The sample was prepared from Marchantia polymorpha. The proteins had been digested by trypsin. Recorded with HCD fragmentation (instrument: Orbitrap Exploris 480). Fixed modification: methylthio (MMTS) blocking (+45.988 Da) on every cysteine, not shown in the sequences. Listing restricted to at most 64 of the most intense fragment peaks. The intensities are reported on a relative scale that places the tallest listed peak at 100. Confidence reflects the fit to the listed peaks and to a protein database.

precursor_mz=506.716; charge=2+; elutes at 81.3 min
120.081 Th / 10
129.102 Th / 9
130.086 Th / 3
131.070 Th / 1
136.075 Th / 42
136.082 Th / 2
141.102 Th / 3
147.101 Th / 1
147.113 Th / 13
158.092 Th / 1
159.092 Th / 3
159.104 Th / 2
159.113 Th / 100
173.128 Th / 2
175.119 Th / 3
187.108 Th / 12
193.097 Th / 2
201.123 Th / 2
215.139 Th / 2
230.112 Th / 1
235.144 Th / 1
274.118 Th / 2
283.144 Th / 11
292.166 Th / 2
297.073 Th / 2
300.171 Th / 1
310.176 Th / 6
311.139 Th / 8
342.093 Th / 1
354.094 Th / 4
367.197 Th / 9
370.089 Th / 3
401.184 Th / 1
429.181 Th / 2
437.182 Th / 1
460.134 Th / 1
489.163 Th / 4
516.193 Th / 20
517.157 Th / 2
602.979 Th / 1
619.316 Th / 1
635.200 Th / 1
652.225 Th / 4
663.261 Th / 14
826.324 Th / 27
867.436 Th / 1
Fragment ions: a2 159.113, Y immonium 136.075, y6 826.324, y4 516.193, y5 663.261, y1 147.113, b2 187.108, int(YF-CO) 283.144, F immonium 120.081, y3 367.197, y1-H2O 129.102, int(YF) 311.139, y2 310.176, int(FCG) 354.094, y1-NH3 130.086, int(CGY) 370.089, int(YFCG) 517.157, int(FC) 297.073, y2-H2O 292.166, int(YFC) 460.134
Top candidate: SVYFCGYK [0.99]
Mods: only the fixed ones | Elemental formula: C47H65N9O12S2 | Bonds covered: 6 of 7 | Neutral mass: 1011.417 Da | Order taken from the database: S1-V2